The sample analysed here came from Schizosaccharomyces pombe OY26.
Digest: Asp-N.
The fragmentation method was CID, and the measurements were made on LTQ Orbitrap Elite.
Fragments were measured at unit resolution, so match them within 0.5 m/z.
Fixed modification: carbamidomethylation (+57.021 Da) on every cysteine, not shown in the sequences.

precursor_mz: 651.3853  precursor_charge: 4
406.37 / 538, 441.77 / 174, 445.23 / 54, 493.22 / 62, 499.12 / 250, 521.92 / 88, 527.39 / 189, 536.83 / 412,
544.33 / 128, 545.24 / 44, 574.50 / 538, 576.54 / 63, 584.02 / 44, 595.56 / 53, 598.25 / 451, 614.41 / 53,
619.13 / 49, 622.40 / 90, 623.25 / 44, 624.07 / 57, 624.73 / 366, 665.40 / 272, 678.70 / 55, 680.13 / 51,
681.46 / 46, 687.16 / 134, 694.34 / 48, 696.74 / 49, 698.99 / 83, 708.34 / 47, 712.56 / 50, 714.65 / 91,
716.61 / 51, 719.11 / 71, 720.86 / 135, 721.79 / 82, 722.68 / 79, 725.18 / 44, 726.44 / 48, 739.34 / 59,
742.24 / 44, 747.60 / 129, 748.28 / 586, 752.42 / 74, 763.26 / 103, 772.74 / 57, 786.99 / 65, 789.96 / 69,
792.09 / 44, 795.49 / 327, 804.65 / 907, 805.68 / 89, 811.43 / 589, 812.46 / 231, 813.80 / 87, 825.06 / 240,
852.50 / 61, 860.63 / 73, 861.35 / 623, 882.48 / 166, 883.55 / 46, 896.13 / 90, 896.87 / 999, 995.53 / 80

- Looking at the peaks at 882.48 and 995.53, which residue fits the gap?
  Difference 113.05, in line with leucine or isoleucine (L/I) (residue mass 113.08).

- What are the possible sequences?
  WGGKGVLKAVGNVNNIIAPAVVKANL
Conf.: 0.99

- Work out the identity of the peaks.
  y8++ 406.37; y9++ 441.77; y4 445.23; b10++ or b15+++ 499.12; b11++ or y5-NH3 527.39; b16+++ 536.83; y5 544.33; y5 iso1 545.24; b17+++ 574.50; b18+++ 598.25; b21+++ 687.16; b15++ 748.28; b16++ 804.65; y8 811.43; y8 iso1 812.46; b17++ 861.35; y9 882.48; y9 iso1 883.55; b18++ 896.87; y10 995.53

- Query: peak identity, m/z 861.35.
  m/z 861.35: b17++, the first 17 residues (WGGKGVLKAVGNVNNII), charge 2+.

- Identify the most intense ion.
  m/z 896.87: b18++, the first 18 residues (WGGKGVLKAVGNVNNIIA), charge 2+.

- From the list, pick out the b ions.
  b15, b16, b17, b18 and b21.